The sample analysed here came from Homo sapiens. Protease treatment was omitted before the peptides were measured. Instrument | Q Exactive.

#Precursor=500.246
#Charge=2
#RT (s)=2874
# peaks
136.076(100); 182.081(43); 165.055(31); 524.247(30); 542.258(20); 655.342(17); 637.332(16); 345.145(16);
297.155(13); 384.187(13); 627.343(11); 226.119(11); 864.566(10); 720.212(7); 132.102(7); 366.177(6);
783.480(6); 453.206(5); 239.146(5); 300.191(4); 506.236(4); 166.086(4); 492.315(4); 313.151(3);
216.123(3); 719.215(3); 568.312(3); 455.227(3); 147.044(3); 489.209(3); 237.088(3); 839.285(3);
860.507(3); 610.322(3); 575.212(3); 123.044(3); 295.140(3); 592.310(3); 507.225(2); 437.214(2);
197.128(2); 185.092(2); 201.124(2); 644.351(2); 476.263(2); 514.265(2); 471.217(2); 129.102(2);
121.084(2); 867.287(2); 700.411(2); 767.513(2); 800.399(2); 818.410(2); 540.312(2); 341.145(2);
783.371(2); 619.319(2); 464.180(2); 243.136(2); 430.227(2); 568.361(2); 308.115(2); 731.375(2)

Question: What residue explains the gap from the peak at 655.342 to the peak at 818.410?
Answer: The separation is 163.068, consistent with tyrosine (Y) at residue mass 163.063.

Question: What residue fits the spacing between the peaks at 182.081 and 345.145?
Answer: Gap 163.064: tyrosine (Y), residue mass 163.063.

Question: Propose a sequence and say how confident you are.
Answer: SPQASALYY (prob. 99%)

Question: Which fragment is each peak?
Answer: 136.076 -> imm(Y), 182.081 -> y1, 185.092 -> b2, 226.119 -> int PQ, 295.140 -> b3-H2O, 297.155 -> int PQA, 313.151 -> b3, 345.145 -> y2, 366.177 -> b4-H2O, 384.187 -> b4, 453.206 -> b5-H2O, 455.227 -> int PQASA, 471.217 -> b5, 514.265 -> a6, 524.247 -> b6-H2O, 542.258 -> b6, 568.312 -> int PQASAL, 627.343 -> a7, 637.332 -> b7-H2O, 655.342 -> b7, 800.399 -> b8-H2O, 818.410 -> b8

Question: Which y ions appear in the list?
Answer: y1 and y2.

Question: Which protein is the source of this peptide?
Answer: Fanconi anemia group D2 protein (FANCD2, Q9BXW9), residues 624 to 632.

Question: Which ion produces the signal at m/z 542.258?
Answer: The identity of the m/z 542.258 peak is b6: the first 6 residues (SPQASA), charge 1+.

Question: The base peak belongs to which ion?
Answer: m/z 136.076 is assigned as imm(Y), that is, the immonium ion of tyrosine.